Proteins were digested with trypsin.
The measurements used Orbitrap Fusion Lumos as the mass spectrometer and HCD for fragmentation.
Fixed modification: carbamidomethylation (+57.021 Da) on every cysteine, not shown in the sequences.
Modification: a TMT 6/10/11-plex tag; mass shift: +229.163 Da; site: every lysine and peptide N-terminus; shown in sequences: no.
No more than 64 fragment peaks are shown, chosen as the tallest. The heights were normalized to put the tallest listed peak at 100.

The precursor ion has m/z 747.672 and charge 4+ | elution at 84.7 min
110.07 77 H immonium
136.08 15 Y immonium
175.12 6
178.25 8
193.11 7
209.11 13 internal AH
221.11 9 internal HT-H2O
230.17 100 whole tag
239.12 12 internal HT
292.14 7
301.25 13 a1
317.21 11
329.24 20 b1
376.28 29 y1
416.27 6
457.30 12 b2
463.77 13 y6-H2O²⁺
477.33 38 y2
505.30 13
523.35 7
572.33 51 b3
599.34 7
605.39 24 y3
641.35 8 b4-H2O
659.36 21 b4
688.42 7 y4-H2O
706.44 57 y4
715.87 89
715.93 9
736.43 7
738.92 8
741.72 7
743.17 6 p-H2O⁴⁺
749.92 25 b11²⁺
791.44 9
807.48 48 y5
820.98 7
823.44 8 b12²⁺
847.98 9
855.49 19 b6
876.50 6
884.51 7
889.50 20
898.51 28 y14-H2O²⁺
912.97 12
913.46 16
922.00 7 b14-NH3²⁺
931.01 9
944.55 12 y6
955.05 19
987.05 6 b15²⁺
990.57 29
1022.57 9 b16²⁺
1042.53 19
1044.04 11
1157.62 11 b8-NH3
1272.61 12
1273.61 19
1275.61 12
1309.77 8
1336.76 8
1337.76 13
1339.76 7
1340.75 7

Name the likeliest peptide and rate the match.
{"VQDSPVYRPLNM[Oxidation]LTLAHTTQTK": "very strong, 99%"}

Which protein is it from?
Transcriptional regulator, LysR family (Dhaf_0263, B8G0R2), residues 263 to 284.

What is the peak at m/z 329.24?
You are looking at b1 at m/z 329.24, which corresponds to the first residue (V), charge 1+.

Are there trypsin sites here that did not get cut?
No site was missed.

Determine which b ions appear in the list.
b1, b2, b3, b4, b6, b11, b12, b15 and b16.